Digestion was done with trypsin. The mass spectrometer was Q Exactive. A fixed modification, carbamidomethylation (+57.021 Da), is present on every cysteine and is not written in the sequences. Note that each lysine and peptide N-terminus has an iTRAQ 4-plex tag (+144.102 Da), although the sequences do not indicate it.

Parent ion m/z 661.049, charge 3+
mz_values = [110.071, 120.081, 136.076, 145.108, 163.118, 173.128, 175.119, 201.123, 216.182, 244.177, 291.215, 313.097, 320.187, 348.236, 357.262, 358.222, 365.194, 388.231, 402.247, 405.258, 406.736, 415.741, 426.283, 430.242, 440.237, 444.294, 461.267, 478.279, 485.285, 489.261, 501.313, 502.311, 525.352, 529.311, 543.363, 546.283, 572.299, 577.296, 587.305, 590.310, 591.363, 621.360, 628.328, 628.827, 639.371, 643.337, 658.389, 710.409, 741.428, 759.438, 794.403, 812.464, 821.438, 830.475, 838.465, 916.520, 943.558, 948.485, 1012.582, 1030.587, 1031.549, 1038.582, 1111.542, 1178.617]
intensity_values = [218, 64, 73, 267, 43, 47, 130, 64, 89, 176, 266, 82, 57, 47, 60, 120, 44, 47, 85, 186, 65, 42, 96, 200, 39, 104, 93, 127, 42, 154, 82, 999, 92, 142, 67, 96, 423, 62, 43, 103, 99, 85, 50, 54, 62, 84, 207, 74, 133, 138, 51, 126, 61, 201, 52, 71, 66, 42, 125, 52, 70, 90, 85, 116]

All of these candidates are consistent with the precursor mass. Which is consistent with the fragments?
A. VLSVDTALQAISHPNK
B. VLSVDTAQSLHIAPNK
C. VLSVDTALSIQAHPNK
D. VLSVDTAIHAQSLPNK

The answer is C. The counts of b and y ions that match are 14 for A, 10 for B, 17 for C and 13 for D.

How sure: 99%
Labelled peaks: 110.071 is imm H, 145.108 is cleaved tag, 173.128 is LS-CO internal, 201.123 is LS internal, 216.182 is a1, 244.177 is b1, 291.215 is y1, 320.187 is y4++, 357.262 is b2, 388.231 is y2-NH3, 405.258 is y2, 426.283 is b3-H2O, 444.294 is b3, 485.285 is y3-NH3, 502.311 is y3, 525.352 is b4-H2O, 543.363 is b4, 621.360 is y4-H2O, 639.371 is y4, 658.389 is b5, 710.409 is y5, 741.428 is b6-H2O, 759.438 is b6, 812.464 is b7-H2O, 821.438 is y6-NH3, 830.475 is b7, 838.465 is y6, 943.558 is b8, 1012.582 is b9-H2O, 1030.587 is b9, 1038.582 is y8